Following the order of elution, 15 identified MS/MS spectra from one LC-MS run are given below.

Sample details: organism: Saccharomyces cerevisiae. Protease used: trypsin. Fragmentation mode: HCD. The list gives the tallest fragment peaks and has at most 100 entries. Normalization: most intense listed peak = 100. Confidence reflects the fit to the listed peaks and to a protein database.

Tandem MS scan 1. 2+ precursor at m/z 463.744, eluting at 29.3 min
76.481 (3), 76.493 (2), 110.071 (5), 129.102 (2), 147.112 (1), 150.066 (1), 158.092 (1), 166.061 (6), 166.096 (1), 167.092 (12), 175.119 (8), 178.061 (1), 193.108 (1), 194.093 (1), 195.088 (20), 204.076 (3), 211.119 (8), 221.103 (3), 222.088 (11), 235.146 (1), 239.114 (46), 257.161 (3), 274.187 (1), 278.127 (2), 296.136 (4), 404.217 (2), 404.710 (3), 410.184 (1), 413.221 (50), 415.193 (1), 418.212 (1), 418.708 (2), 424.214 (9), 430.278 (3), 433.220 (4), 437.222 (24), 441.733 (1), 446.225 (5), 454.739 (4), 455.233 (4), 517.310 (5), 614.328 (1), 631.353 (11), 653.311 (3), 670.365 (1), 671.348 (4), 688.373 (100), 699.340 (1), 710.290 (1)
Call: THGNSGVVR (99%)
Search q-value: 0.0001 | Precursor neutral mass: 925.473 Da
What each peak is: 110.071 (Imm-H); 158.092 (y1-NH3); 167.092 (int(HG-CO)); 175.119 (y1); 195.088 (int(HG)); 211.119 (a2); 221.103 (b2-H2O); 239.114 (b2); 257.161 (y2-NH3); 274.187 (y2); 278.127 (b3-H2O); 296.136 (b3); 404.217 (y8-H2O^2); 404.710 (y8-NH3^2); 413.221 (y8^2); 430.278 (y4); 454.739 (p-H2O^2); 455.233 (p-NH3^2); 517.310 (y5); 614.328 (y6-NH3); 631.353 (y6); 670.365 (y7-H2O); 671.348 (y7-NH3); 688.373 (y7)

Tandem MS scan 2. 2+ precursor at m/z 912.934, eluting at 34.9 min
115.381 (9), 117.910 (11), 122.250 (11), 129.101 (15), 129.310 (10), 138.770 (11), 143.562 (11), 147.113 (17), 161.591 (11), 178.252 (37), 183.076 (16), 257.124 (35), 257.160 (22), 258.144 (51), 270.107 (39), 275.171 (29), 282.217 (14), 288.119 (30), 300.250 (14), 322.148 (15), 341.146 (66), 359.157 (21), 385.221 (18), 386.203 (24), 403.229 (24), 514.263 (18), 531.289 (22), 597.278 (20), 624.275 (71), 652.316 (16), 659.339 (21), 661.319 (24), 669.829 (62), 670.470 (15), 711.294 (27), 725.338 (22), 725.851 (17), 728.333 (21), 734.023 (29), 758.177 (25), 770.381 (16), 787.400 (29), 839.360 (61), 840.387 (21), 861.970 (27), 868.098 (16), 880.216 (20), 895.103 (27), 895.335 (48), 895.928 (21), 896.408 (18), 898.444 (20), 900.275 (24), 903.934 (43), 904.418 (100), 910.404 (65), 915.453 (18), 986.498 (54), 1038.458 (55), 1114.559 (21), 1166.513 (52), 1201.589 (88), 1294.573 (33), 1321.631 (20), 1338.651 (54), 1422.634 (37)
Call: (ac)-SASAQHSQAQQQQQQK (99%)
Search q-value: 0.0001 | Precursor neutral mass: 1823.853 Da
What each peak is: 129.101 (y1-H2O); 147.113 (y1); 183.076 (b2-H2O); 257.124 (int(QQ)); 257.160 (y2-H2O); 258.144 (y2-NH3); 270.107 (b3-H2O); 275.171 (y2); 288.119 (b3); 341.146 (b4-H2O); 359.157 (b4); 385.221 (y3-H2O); 386.203 (y3-NH3); 403.229 (y3); 514.263 (y4-NH3); 531.289 (y4); 624.275 (b6); 659.339 (y5); 661.319 (y11-NH3^2); 669.829 (y11^2); 711.294 (b7); 725.338 (y12-NH3^2); 770.381 (y6-NH3); 787.400 (y6); 839.360 (b8); 898.444 (y7-NH3); 903.934 (p-H2O^2); 904.418 (p-NH3^2); 910.404 (b9); 915.453 (y7); 986.498 (y8); 1038.458 (b10); 1114.559 (y9); 1166.513 (b11); 1201.589 (y10); 1294.573 (b12); 1321.631 (y11-NH3); 1338.651 (y11); 1422.634 (b13)

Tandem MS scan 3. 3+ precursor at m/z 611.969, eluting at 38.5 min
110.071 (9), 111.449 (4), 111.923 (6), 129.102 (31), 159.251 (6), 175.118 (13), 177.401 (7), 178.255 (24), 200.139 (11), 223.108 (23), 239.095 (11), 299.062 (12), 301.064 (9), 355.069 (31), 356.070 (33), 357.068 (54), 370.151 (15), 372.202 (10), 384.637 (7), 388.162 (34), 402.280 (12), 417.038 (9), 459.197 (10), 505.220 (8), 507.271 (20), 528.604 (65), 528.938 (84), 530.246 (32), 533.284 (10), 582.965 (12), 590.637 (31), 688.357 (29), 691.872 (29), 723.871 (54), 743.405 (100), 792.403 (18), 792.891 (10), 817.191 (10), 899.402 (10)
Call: SYHAASQM(ox)AKPEDVKR (90%)
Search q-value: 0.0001 | Precursor neutral mass: 1832.885 Da
What each peak is: 110.071 (Imm-H); 175.118 (y1); 223.108 (a2); 370.151 (b3-H2O); 372.202 (y6^2); 388.162 (b3); 402.280 (y3); 459.197 (b4); 528.604 (y14^3); 528.938 (y14^3 M+1); 530.246 (b5); 590.637 (p-CH4SO^3); 688.357 (y12^2); 691.872 (y13-CH4SO^2); 723.871 (y13^2); 743.405 (y6); 792.403 (y14^2); 899.402 (b9-CH4SO)

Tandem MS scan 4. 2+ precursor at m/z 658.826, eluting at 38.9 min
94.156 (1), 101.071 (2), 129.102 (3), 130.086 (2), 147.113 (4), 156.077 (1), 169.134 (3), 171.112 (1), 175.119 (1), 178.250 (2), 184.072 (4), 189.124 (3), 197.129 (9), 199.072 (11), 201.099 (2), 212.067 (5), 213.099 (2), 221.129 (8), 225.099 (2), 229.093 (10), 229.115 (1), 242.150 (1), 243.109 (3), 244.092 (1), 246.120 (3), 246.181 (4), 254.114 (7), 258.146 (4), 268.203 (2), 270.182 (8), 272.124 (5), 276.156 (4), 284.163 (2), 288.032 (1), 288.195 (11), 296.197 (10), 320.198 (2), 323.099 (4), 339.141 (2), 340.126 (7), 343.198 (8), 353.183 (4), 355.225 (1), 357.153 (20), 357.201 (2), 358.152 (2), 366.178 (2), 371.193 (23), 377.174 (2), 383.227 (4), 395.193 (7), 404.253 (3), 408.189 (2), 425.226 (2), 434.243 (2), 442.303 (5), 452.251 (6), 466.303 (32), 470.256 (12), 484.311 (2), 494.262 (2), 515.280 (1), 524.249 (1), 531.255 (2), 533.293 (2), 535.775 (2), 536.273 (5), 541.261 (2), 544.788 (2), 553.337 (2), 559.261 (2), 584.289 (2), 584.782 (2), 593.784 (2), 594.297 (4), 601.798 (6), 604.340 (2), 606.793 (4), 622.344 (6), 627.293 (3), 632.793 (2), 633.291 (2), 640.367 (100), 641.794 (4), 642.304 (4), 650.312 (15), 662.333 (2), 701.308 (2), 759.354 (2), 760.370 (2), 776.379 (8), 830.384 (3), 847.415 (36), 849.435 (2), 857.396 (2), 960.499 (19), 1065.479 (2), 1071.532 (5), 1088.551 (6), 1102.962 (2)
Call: NNQIANEEKEK (99%)
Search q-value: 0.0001 | Precursor neutral mass: 1315.637 Da
What each peak is: 101.071 (Imm-Q); 129.102 (y1-H2O); 130.086 (y1-NH3); 147.113 (y1); 201.099 (a2); 212.067 (b2-NH3); 229.093 (b2); 258.146 (y2-H2O); 276.156 (y2); 339.141 (b3-H2O); 340.126 (b3-NH3); 357.153 (b3); 404.253 (y3); 515.280 (y4-H2O); 524.249 (b5-NH3); 533.293 (y4); 535.775 (y9-H2O^2); 536.273 (y9-NH3^2); 544.788 (y9^2); 601.798 (y10^2); 650.312 (p-NH3^2); 662.333 (y5); 759.354 (y6-NH3); 776.379 (y6); 830.384 (y7-NH3); 847.415 (y7); 960.499 (y8); 1071.532 (y9-NH3); 1088.551 (y9)

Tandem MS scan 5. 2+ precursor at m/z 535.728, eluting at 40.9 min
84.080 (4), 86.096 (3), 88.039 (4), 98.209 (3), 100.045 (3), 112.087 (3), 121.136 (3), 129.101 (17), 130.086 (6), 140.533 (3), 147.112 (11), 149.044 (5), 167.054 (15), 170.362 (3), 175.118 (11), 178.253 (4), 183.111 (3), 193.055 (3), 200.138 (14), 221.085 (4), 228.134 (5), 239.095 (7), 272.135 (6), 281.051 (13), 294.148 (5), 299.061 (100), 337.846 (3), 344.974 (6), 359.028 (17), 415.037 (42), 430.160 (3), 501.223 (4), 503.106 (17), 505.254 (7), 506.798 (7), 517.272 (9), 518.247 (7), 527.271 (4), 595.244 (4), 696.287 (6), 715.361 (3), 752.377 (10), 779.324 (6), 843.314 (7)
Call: NLM(ox)TEGDM(ox)K (90%)
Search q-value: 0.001 | Precursor neutral mass: 1069.441 Da
What each peak is: 84.080 (Imm-K-NH3); 86.096 (Imm-L/I); 88.039 (Imm-D); 129.101 (y1-H2O); 130.086 (y1-NH3); 147.112 (y1); 200.138 (a2); 228.134 (b2); 294.148 (y2); 595.244 (y5); 696.287 (y6); 779.324 (y7-CH4SO); 843.314 (y7)

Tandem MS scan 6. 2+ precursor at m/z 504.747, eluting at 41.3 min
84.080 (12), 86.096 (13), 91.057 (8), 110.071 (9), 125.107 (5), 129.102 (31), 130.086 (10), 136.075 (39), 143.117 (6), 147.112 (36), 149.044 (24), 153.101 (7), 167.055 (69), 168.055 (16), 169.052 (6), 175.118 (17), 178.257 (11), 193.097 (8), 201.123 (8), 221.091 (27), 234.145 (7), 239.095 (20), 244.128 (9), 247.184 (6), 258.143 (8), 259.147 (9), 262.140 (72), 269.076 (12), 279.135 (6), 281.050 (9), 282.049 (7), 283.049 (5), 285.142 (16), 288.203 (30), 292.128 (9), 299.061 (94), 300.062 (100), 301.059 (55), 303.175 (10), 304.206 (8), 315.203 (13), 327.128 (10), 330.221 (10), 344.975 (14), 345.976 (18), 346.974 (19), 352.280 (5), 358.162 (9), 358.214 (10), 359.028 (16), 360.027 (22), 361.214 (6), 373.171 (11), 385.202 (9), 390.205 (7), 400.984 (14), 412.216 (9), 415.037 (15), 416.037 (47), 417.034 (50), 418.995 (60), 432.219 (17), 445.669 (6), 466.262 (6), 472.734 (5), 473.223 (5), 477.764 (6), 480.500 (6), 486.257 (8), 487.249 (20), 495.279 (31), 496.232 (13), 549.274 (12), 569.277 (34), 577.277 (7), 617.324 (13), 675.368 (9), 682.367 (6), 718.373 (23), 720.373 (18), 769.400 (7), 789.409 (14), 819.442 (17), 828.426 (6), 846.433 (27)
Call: (pyro)-QQSIHEQR (90%)
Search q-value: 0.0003 | Precursor neutral mass: 1007.479 Da
What each peak is: 86.096 (Imm-L/I); 110.071 (Imm-H); 175.118 (y1); 285.142 (y4^2); 303.175 (y2); 327.128 (b3); 385.202 (y6^2); 432.219 (y3); 496.232 (p-NH3^2); 549.274 (a5); 569.277 (y4); 577.277 (b5); 682.367 (y5); 769.400 (y6)

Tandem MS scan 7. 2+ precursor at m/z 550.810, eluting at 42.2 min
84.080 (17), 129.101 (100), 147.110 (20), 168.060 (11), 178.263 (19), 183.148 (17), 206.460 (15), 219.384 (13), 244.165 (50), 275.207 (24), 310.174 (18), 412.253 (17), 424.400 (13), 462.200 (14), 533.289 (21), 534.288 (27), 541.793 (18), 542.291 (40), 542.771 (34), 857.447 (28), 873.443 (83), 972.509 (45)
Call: KVTQMTPAPK (99%)
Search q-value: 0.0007 | Precursor neutral mass: 1099.605 Da
What each peak is: 84.080 (Imm-K-NH3); 129.101 (y1-H2O); 147.110 (y1); 244.165 (y2); 412.253 (y4); 462.200 (int(TQMT)); 542.291 (p-NH3^2); 857.447 (b8); 873.443 (y8); 972.509 (y9)

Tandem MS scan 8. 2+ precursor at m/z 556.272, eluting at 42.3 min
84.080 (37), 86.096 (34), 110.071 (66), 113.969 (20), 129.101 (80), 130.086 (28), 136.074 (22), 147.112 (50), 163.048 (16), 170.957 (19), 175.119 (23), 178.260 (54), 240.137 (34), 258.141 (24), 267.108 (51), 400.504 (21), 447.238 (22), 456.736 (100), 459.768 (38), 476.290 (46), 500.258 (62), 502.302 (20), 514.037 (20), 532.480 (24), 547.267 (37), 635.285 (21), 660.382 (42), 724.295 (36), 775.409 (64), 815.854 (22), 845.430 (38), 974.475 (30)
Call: HEVEDNLQK (99%)
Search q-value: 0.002 | Precursor neutral mass: 1110.529 Da
What each peak is: 84.080 (Imm-K-NH3); 86.096 (Imm-L/I); 110.071 (Imm-H); 129.101 (y1-H2O); 130.086 (y1-NH3); 147.112 (y1); 258.141 (y2-NH3); 267.108 (b2); 502.302 (y4); 547.267 (p-H2O^2); 724.295 (b6); 845.430 (y7); 974.475 (y8)

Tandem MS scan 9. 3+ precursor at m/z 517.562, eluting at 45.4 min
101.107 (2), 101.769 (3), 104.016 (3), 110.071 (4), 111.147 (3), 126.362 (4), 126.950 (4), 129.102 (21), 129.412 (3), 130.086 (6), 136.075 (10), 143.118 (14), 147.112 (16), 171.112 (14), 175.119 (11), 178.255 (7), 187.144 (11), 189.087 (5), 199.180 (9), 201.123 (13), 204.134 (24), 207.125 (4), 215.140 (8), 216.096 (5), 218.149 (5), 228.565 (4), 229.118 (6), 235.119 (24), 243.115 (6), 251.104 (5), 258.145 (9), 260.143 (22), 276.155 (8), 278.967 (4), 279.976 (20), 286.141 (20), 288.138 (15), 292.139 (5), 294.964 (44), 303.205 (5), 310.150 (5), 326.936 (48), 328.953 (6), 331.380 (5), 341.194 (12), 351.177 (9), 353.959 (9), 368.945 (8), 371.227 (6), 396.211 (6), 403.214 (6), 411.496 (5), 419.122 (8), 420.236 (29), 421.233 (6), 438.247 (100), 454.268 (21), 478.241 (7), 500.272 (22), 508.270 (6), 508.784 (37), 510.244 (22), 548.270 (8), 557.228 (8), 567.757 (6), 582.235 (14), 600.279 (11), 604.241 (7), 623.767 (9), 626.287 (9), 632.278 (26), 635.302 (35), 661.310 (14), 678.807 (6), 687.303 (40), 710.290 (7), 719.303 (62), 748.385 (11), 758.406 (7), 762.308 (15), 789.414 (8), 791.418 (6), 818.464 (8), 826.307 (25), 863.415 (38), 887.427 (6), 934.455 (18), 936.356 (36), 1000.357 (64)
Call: IC[+71.0371]EDM[+15.9949]RYDPHGK (90%)
Precursor neutral mass: 1549.664 Da
What each peak is: 101.107 (Imm-K); 110.071 (Imm-H); 129.102 (y1-H2O); 130.086 (y1-NH3); 136.075 (Imm-Y); 147.112 (y1); 204.134 (y2); 260.143 (a2); 288.138 (b2); 292.139 (int(PHG)); 341.194 (y3); 419.122 (int(C[+71.0371]ED)); 420.236 (y4-H2O); 438.247 (y4); 478.241 (y8-CH4SO^2); 510.244 (y8^2); 557.228 (b8^2); 567.757 (y9^2); 582.235 (int(DM[+15.9949]RY)); 600.279 (y10-CH4SO^2); 623.767 (y10-NH3^2); 632.278 (y10^2); 687.303 (y11-CH4SO^2); 710.290 (y11-H2O^2); 719.303 (y11^2)

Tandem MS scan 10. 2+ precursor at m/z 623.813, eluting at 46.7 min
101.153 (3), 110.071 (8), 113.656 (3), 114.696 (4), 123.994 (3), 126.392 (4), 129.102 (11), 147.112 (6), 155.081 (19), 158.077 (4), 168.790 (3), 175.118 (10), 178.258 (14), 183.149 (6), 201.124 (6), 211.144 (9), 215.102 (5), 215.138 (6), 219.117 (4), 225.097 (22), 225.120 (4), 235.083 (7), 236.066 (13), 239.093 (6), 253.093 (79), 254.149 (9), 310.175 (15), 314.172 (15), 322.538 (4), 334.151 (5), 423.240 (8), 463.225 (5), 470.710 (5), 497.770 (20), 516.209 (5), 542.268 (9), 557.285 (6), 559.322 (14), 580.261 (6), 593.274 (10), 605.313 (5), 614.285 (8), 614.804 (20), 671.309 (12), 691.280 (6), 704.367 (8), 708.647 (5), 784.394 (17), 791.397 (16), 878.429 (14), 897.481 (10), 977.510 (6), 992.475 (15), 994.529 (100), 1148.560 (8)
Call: DHPIIEEHTR (99%)
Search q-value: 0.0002 | Precursor neutral mass: 1245.611 Da
What each peak is: 110.071 (Imm-H); 175.118 (y1); 183.149 (int(PI-CO)); 211.144 (int(PI)); 225.097 (a2); 235.083 (b2-H2O); 253.093 (b2); 463.225 (b4); 497.770 (y8^2); 542.268 (y4); 614.804 (p-H2O^2); 671.309 (y5); 784.394 (y6); 897.481 (y7); 977.510 (y8-NH3); 994.529 (y8)

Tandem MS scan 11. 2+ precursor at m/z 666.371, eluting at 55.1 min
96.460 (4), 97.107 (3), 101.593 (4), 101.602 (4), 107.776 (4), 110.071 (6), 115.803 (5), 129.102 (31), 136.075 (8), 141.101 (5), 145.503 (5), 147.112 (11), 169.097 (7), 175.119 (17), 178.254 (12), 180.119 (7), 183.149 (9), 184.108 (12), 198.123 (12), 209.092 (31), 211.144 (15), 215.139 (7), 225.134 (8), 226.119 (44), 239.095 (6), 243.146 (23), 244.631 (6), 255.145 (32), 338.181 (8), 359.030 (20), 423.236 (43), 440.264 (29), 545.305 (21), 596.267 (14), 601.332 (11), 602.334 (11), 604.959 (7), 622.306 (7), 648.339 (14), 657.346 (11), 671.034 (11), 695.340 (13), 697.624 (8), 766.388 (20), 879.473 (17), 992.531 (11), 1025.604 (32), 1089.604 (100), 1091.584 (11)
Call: NKPLIAVNM(ox)TSK (99%)
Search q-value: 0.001 | Precursor neutral mass: 1330.727 Da
What each peak is: 129.102 (y1-H2O); 147.112 (y1); 225.134 (b2-H2O); 226.119 (b2-NH3); 243.146 (b2); 545.305 (y10^2); 596.267 (y5); 695.340 (y6); 766.388 (y7); 879.473 (y8); 992.531 (y9); 1025.604 (y10-CH4SO); 1089.604 (y10)

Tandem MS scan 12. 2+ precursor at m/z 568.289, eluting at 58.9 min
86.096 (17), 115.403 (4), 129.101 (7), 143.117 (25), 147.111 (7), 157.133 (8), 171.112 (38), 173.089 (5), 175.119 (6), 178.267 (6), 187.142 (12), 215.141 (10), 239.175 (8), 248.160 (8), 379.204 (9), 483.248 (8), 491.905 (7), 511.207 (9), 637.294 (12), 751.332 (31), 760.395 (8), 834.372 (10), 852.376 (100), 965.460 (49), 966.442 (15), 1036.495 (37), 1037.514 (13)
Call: VAITNEEMTK (99%)
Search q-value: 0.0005 | Precursor neutral mass: 1134.563 Da
What each peak is: 86.096 (Imm-L/I); 129.101 (y1-H2O); 143.117 (a2); 147.111 (y1); 171.112 (b2); 248.160 (y2); 379.204 (y3); 637.294 (y5); 751.332 (y6); 834.372 (y7-H2O); 852.376 (y7); 965.460 (y8); 1036.495 (y9)

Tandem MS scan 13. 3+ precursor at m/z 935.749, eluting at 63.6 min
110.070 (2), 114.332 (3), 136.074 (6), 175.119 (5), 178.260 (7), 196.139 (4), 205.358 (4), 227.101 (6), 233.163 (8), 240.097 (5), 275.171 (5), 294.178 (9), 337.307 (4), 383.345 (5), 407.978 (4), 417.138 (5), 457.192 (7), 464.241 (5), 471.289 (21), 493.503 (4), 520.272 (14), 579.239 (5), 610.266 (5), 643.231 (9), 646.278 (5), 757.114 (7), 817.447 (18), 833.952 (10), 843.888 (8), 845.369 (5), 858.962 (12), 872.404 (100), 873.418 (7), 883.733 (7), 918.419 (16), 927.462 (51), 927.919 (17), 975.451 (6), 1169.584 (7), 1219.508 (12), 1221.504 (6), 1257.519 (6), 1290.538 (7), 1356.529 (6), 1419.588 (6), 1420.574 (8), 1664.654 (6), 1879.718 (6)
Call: FIDNAREEEDAEEDSQPTEEPVQK (90%)
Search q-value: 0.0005 | Precursor neutral mass: 2804.225 Da
What each peak is: 233.163 (a2); 275.171 (y2); 457.192 (int(PTEE)); 464.241 (y8^2); 471.289 (y4); 610.266 (b10^2); 927.462 (y8); 975.451 (b8); 1219.508 (b10); 1257.519 (b22-NH3^2); 1290.538 (b11); 1419.588 (b12)

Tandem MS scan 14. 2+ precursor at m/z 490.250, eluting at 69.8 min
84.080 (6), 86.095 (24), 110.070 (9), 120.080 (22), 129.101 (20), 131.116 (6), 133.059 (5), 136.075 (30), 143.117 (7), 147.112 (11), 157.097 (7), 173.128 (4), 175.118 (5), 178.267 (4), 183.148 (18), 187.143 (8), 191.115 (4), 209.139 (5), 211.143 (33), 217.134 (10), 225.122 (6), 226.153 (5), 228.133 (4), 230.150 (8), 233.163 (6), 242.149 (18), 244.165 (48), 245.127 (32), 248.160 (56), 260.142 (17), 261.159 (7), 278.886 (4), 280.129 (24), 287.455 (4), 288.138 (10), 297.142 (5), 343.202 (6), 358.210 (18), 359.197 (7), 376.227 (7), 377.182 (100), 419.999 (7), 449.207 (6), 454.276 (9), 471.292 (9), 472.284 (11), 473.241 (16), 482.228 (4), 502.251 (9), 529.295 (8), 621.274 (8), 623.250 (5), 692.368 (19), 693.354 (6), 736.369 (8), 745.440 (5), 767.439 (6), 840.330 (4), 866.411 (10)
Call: LC[+71.0371]YGLDPK (90%)
Precursor neutral mass: 978.485 Da
What each peak is: 84.080 (Imm-K-NH3); 86.095 (Imm-L/I); 129.101 (y1-H2O); 136.075 (Imm-Y); 147.112 (y1); 228.133 (y4-NH3^2); 244.165 (y2); 260.142 (a2); 288.138 (b2); 359.197 (y3); 449.207 (int(YGLD)); 472.284 (y4); 529.295 (y5); 692.368 (y6); 866.411 (y7)

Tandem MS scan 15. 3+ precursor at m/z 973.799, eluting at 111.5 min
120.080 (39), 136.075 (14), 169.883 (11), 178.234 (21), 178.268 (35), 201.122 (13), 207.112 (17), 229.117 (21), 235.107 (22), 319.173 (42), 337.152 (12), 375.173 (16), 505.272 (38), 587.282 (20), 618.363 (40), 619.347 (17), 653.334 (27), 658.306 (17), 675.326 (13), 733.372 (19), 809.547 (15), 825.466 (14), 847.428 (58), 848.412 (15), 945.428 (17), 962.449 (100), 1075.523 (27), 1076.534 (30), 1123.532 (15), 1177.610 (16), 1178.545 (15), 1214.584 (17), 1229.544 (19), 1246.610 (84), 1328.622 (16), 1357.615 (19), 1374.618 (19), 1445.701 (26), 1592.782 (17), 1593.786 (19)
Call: YAFSALFANDNLFAQGNIDNDLSVSGR (90%)
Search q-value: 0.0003 | Precursor neutral mass: 2918.375 Da
What each peak is: 120.080 (Imm-F); 136.075 (Imm-Y); 201.122 (int(LS)); 207.112 (a2); 229.117 (int(ID)); 235.107 (b2); 319.173 (y3); 505.272 (y5); 618.363 (y6); 653.334 (b6); 733.372 (y7); 847.428 (y8); 945.428 (y9-NH3); 962.449 (y9); 1075.523 (y10); 1076.534 (y10 M+1); 1246.610 (y12); 1357.615 (y13-NH3); 1445.701 (y14); 1592.782 (y15); 1593.786 (y15 M+1)